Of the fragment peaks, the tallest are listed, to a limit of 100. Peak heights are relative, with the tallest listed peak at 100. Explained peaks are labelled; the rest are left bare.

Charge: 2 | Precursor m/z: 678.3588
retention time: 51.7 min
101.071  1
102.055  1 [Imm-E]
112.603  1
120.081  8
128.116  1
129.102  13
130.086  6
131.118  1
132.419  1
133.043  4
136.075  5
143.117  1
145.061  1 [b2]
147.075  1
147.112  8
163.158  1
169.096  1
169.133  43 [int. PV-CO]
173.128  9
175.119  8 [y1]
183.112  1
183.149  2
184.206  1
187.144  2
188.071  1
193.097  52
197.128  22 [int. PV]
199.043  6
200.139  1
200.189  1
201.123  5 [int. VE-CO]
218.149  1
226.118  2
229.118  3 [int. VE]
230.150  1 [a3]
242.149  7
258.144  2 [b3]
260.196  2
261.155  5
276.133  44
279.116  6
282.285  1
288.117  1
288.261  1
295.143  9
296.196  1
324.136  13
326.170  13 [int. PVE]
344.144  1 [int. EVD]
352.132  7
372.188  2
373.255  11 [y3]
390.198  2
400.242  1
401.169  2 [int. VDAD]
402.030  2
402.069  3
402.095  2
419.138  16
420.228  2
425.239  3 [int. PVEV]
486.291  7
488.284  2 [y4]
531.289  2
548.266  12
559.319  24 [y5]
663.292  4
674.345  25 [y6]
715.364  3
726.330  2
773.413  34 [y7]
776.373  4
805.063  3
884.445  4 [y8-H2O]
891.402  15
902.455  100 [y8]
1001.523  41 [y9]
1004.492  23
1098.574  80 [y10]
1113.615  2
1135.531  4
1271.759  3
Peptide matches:
* SGIPVEVDADVVR, probability 0.99
Mods: none; Calculated mass: 1354.7092 Da; Precursor error: -4.6 ppm; Explained intensity: 55%; Bond coverage: 10 of 12; Protein match: Putative rna and export factor binding protein (A0A3Q0KGX3); Protein positions: 291-303; Neutral mass: 1354.703 Da

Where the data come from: The specimen is from Schistosoma mansoni. Sample details: material: esophageal fragment of adult worm; time: adult, 45 days after mouse infection. Digestion protease: trypsin. These spectra were measured on Q Exactive HF.